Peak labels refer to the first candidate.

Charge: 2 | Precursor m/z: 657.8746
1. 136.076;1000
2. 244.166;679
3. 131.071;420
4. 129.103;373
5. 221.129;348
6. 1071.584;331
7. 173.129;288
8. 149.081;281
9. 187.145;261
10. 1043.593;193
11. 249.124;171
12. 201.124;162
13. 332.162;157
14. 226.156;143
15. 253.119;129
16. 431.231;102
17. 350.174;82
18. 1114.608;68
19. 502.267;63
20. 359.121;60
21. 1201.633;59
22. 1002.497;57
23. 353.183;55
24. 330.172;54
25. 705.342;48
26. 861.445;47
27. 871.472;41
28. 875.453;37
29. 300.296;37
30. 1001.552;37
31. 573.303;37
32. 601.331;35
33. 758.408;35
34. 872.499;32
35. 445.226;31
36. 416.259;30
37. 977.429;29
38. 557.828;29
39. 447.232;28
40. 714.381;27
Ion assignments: y2+ +PK = 244.17, y7+ = 872.50, y8+ +E = 1001.55, b2+ +SI = 201.12, b6+ = 714.38, b7+ +F = 861.45, b7++ = 431.23, b9+ +PI = 1071.58, y1-H2O+ = 129.10, y2-H2O+ = 226.16, a2+ = 173.13, a9+ = 1043.59
Match: SILEDRFPIPK
Confidence in the match: firm, 98%
Could also be: none found
Modifications: none; Calculated monoisotopic mass: 1313.7343 Da; Error: +0.2 ppm; Intensity explained: 40%; Bond coverage: 6 of 10; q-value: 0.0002; Protein's organism: Plasmodium falciparum

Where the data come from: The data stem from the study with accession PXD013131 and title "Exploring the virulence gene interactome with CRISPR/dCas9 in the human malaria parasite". Organism(s): Plasmodium falciparum 3D7. Proteins were cut into peptides with trypsin. The spectra come from Q Exactive HF-X, and fragmentation was by HCD.